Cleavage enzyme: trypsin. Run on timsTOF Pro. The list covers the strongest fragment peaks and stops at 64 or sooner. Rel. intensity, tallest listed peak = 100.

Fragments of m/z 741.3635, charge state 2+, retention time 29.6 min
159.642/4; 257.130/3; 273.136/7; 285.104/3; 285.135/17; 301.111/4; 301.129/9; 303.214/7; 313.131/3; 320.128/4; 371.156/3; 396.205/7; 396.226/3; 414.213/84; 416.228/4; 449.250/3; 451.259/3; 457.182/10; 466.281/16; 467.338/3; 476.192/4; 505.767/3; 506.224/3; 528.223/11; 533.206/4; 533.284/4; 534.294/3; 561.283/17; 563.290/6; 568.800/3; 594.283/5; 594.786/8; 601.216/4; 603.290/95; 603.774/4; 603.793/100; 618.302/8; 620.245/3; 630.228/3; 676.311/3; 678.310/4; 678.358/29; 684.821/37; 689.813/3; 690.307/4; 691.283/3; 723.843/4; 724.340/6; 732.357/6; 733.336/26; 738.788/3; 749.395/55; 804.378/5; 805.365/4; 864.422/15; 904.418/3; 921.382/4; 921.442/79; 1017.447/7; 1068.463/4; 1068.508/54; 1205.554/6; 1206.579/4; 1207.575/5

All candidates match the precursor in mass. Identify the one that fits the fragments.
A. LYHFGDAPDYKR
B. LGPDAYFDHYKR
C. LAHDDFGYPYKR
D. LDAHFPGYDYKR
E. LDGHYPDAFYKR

Answer: A, LYHFGDAPDYKR. Matched b and y ion counts: 13 for A, 3 for B, 3 for C, 3 for D and 3 for E.

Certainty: very strong, 99%
Peak assignments: 303.214 is y(2), 466.281 is y(3), 678.358 is y(5), 749.395 is y(6), 864.422 is y(7), 921.442 is y(8), 1068.508 is y(9), 603.290 is y(10)^2, 684.821 is y(11)^2, 414.213 is b(3), 561.283 is b(4), 618.302 is b(5), 733.336 is b(6), 449.250 is y(3)-NH3, 563.290 is y(4)-H2O, 904.418 is y(8)-NH3, 594.283 is y(10)-H2O^2, 676.311 is y(11)-NH3^2, 396.205 is b(3)-H2O, 533.284 is a(4), 732.357 is p-H2O^2, 273.136 is int. YH-CO, 285.135 is int. HF, 301.129 is int. YH, 457.182 is int. HFGD, 603.793 is y(10)^2+i